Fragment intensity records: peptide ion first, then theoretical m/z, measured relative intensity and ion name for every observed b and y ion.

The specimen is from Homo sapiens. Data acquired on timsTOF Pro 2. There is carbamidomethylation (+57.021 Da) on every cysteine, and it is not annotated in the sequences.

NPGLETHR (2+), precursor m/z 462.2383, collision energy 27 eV
- 212.103 9.7 "b2"
- 312.178 17.2 "y2"
- 413.226 49.1 "y3"
- 511.251 10.3 "b5"
- 542.268 100.0 "y4"
- 612.299 17.5 "b6"
- 655.352 45.9 "y5"
- 712.374 58.1 "y6"
- 809.426 3.1 "y7"

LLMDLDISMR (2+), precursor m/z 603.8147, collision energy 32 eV
- 227.175 35.5 "b2"
- 358.216 17.0 "b3"
- 393.191 48.9 "y3"
- 473.243 20.7 "b4"
- 506.276 81.5 "y4"
- 621.302 100.0 "y5"
- 701.354 8.9 "b6"
- 734.387 35.5 "y6"
- 849.413 91.8 "y7"
- 980.454 56.3 "y8"
- 1093.538 24.4 "y9"

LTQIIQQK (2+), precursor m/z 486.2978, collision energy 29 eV
- 215.139 100.0 "b2"
- 275.171 98.2 "y2"
- 343.198 75.0 "b3"
- 403.230 91.1 "y3"
- 456.282 58.9 "b4"
- 516.314 21.4 "y4"
- 569.366 37.5 "b5"
- 629.398 83.9 "y5"
- 757.457 75.0 "y6"
- 858.504 100.0 "y7"

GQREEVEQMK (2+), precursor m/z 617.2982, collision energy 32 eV
- 278.153 22.6 "y2"
- 342.188 12.9 "b3"
- 406.212 28.4 "y3"
- 471.231 25.8 "b4"
- 535.254 31.6 "y4"
- 600.274 100.0 "b5"
- 634.323 20.6 "y5"
- 699.342 45.8 "b6"
- 763.365 20.0 "y6"
- 828.385 31.6 "b7"
- 892.408 21.9 "y7"
- 956.443 26.4 "b8"
- 1087.484 24.5 "b9"